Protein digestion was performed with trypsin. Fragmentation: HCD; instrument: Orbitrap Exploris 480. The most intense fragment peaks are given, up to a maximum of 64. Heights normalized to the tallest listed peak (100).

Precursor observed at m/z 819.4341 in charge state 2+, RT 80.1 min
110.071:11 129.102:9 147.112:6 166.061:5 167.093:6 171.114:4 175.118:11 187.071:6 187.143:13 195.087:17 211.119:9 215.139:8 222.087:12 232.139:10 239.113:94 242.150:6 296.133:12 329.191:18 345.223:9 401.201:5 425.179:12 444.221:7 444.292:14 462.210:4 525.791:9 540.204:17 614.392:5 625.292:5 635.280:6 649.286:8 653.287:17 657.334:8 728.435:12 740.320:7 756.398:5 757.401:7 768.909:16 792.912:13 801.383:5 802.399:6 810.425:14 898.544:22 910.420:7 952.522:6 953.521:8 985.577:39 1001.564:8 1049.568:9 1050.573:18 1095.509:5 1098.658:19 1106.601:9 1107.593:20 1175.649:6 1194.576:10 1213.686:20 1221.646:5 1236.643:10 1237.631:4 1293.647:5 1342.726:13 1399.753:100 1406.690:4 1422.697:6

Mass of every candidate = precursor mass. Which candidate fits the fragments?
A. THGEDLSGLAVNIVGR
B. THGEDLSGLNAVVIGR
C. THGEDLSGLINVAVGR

B; THGEDLSGLNAVVIGR. Ion matches (b and y): 19 for A, 23 for B and 18 for C.

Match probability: 99%
Annotation: 1399.753: y(14); 239.113: b(2); 985.577: y(10); 898.544: y(9); 1213.686: y(12); 1098.658: y(11); 195.087: internal HG; 653.287: b(6); 540.204: b(5); 768.909: y(15)^2; 810.425: precursor-18^2; 444.292: y(4); 1342.726: y(13); 728.435: y(7); 425.179: b(4); 296.133: b(3); 110.071: immonium H; 175.118: y(1); 232.139: y(2); 1194.576: b(12); 345.223: y(3); 211.119: a(2); 740.320: b(7); 910.420: b(9); 635.280: b(6)-18; 167.093: internal HG-28; 187.071: internal GE; 1293.647: b(13); 625.292: a(6); 614.392: y(6); 1095.509: b(11); 171.114: internal GL